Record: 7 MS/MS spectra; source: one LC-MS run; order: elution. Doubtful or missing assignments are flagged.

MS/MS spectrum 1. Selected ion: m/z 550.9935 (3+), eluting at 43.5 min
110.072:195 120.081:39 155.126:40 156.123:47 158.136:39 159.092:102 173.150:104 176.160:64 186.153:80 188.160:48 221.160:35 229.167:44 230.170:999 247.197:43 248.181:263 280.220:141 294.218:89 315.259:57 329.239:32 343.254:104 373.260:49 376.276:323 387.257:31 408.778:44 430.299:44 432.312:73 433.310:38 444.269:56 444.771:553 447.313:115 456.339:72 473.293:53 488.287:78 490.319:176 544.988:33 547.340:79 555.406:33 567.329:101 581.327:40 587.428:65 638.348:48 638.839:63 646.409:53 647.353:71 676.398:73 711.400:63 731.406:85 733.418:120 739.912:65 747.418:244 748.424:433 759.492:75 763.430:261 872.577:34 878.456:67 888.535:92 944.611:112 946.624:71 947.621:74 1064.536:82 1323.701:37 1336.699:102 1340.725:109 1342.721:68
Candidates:
1) (tmt)-K(tmt)WDSWNK(tmt) (99%)
Molecular formula: C69[13C]12H122N15[15N]3O18
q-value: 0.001
Species: Mus musculus
Interpreted peaks:
159.092 Imm-W
230.170 cleaved tag
294.218 b1++
376.276 y1+
387.257 b2++
444.771 b3++
473.293 y2-NH3+
488.287 b4++
490.319 y2+
544.988 precursor-H2O+++
581.327 b5++
587.428 b1+
638.348 b6++
676.398 y3+
763.430 y4+
878.456 y5+
888.535 b3+
1064.536 y6+

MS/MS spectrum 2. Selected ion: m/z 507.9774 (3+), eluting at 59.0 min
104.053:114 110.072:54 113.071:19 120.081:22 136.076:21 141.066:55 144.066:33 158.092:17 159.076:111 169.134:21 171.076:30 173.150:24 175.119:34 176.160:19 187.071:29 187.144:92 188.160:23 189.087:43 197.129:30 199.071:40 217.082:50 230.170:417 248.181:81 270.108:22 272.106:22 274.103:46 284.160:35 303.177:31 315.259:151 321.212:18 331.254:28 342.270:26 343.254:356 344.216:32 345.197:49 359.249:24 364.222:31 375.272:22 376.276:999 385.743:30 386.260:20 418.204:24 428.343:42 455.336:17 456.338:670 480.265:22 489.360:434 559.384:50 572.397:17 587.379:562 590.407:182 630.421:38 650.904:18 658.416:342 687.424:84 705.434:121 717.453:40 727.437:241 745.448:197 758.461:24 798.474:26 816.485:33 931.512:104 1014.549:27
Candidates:
1) (tmt)-ILMASADTLK(tmt) with an M+1 precursor (99%)
Molecular formula: C62[13C]8H123N13[15N]2O19S
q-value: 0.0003
Species: Mus musculus
Interpreted peaks:
104.053 Imm-M
141.066 int(AS-H2O)
159.076 int(AS)
187.071 int(AD)
189.087 int(DT-CO)
199.071 int(DT-H2O)
217.082 int(DT)
230.170 cleaved tag
274.103 int(SAD)
315.259 a1+
343.254 b1+
344.216 y4-H2O++
359.249 y1-NH3+
376.276 y1+
428.343 a2+
456.338 b2+
489.360 y2+
559.384 a3+
572.397 y3-H2O+
587.379 b3+
590.407 y3+
630.421 a4+
658.416 b4+
687.424 y4-H2O+
705.434 y4+
717.453 a5+
727.437 b5-H2O+
745.448 b5+
758.461 y5-H2O+
798.474 b6-H2O+
816.485 b6+
931.512 b7+
1014.549 b8-H2O+

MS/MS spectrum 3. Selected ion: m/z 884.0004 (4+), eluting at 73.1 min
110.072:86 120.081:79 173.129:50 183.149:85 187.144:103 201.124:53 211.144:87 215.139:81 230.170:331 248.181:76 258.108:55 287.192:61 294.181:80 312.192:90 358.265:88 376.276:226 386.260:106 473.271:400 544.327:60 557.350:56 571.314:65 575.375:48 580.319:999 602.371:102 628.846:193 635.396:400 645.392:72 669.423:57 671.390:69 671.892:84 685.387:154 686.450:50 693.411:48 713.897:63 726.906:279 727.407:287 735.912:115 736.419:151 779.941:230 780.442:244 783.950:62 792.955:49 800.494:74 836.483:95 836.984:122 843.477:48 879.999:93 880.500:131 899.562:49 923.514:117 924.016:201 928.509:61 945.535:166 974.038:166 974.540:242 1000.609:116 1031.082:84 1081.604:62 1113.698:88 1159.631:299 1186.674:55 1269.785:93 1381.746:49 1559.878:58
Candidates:
1) (tmt)-YRIPADVDPLTITSSLSSDGVLTVNGPRK(tmt) with an M+3 precursor (99%)
Molecular formula: C150[13C]8H263N39[15N]2O49
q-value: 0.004
Species: Mus musculus
Interpreted peaks:
173.129 int(SL-CO)
183.149 int(IP-CO)
187.144 int(LT-CO)
201.124 int(SL)
211.144 int(IP)
215.139 int(LT)
230.170 cleaved tag
294.181 int(PLT-H2O)
312.192 int(PLT)
358.265 y1-H2O+
376.276 y1+
473.271 b6++
557.350 y8++
571.314 b8-H2O++
580.319 b8++
628.846 b9++
635.396 y10++
645.392 b3-NH3+
669.423 y4-NH3+
685.387 b10++
686.450 y4+
726.906 b11-H2O++
727.407 b11-H2O++ M+1
735.912 b11++
736.419 y12++
779.941 y13++
780.442 y13++ M+1
800.494 y5+
836.483 y14++
836.984 y14++ M+1
879.999 y15++
880.500 y15++ M+1
899.562 y6+
923.514 y16++
924.016 y16++ M+1
928.509 b6-NH3+
945.535 b6+
974.038 y17++
974.540 y17++ M+1
1000.609 y7+
1113.698 y8+
1159.631 b8+
1269.785 y10+

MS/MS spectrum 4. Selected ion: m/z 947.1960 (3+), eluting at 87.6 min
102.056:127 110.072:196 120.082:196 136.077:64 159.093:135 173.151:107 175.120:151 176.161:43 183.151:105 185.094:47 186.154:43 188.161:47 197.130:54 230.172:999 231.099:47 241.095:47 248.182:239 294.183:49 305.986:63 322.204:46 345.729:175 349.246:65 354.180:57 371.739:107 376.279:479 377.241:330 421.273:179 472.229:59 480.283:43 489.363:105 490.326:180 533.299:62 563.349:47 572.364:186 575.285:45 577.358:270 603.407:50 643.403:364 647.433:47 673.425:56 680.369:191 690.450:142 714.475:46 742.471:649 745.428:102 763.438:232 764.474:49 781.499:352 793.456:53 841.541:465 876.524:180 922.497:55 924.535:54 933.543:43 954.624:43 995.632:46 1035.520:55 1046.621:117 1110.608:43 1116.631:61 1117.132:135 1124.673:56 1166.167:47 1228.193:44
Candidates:
1) (tmt)-FLSWITEAETTANVLQDASRK(tmt) with an M+1 precursor (85%)
Molecular formula: C121[13C]8H206N30[15N]2O39
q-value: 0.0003
Species: Mus musculus
Interpreted peaks:
102.056 Imm-E
120.082 Imm-F
159.093 Imm-W
230.172 cleaved tag
345.729 y4++
349.246 a1+
376.279 y1+
377.241 b1+
490.326 b2+
577.358 b3+
673.425 y4-NH3+
690.450 y4+
745.428 b4-H2O+
763.438 b4+
876.524 b5+
922.497 y15-H2O++
933.543 y6+
1046.621 y7+

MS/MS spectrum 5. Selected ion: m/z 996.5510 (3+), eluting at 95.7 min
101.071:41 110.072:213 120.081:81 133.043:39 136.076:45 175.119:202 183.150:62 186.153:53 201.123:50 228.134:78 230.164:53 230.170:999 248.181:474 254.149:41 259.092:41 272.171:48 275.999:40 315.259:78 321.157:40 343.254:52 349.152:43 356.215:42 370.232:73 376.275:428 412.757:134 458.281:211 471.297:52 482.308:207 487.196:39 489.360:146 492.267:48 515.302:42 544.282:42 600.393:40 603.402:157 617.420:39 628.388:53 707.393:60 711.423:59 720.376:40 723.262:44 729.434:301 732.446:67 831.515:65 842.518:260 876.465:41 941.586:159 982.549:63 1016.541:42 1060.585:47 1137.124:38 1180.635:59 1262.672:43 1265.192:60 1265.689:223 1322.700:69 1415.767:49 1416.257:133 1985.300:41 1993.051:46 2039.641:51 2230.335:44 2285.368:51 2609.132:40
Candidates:
1) (tmt)-IDGITIVQSLAIMEYLEETRPIPR with an M+1 precursor (50%)
2) (tmt)-IDGITIVQ(deam)SLAIMEYLEETRPIPR (30%)
The 1 Da shift has two readings: isotope or deamidation.
Interpreted peaks under the best match:
101.071 Imm-Q
136.076 Imm-Y
175.119 y1+
230.170 cleaved tag
272.171 y2+
315.259 a1+
343.254 b1+
370.232 y6++
458.281 b2+
482.308 y4+
515.302 b3+
600.393 a4+
628.388 b4+
711.423 b5-H2O+
729.434 b5+
842.518 b6+
941.586 b7+
1265.192 y22++
1265.689 y22++ M+1
1322.700 y23++

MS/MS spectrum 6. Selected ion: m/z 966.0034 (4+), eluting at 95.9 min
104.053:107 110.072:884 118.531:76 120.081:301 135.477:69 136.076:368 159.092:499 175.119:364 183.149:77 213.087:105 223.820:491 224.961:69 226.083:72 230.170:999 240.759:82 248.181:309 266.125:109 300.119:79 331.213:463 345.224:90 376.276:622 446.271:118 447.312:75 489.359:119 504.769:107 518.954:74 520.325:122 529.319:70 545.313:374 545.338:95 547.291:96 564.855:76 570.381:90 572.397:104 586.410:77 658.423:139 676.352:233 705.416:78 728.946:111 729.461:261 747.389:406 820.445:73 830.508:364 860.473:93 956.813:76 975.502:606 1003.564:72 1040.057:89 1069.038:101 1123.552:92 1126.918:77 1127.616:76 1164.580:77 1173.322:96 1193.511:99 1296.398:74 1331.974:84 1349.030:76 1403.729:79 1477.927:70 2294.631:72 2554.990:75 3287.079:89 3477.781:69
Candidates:
1) (tmt)-SLDMAIDPDSLTYTVQHQVLGSDQWTALVTGLR with an M+1 precursor (85%)
Molecular formula: C167[13C]4H272N43[15N]O55S
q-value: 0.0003
Species: Mus musculus
Interpreted peaks:
104.053 Imm-M
110.072 Imm-H
136.076 Imm-Y
159.092 Imm-W
175.119 y1+
213.087 int(DP)
230.170 cleaved tag
266.125 int(QH)
300.119 int(PDS)
345.224 y3+
446.271 y4+
545.313 b3+
545.338 y5+
658.423 y6+
676.352 b4+
729.461 y7+
747.389 b5+
830.508 y8+
860.473 b6+
975.502 b7+
1127.616 y10-NH3+
1403.729 y13+

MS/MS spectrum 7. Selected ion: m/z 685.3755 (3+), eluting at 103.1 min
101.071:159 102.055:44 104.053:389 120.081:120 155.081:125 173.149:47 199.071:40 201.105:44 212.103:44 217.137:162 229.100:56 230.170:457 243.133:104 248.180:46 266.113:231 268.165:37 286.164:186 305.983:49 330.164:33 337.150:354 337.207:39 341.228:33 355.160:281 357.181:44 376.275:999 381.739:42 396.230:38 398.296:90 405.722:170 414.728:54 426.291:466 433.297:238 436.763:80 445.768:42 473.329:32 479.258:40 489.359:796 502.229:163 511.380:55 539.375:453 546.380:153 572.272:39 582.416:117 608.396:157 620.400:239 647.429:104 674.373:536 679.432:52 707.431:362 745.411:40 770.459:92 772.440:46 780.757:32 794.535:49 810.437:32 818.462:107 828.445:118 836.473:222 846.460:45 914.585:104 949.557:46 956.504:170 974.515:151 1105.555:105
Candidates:
1) (tmt)-YQHGLEFGRSC(cam)LK(tmt) with an M+1 precursor (35%)
Interpreted peaks:
101.071 Imm-Q
102.055 Imm-E
120.081 Imm-F
230.170 cleaved tag
376.275 y1+
405.722 b5-H2O++
414.728 b5++
479.258 b6++
489.359 y2+
810.437 b5-H2O+
828.445 b5+
949.557 y6+

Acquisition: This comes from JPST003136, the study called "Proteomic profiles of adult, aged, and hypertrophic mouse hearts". The sample under study is from Mus musculus. Conditions of this sample: strain: C57BL/6J; material: heart left ventricle. Proteins were proteolysed with trypsin. Instrument and fragmentation method: Q Exactive, HCD.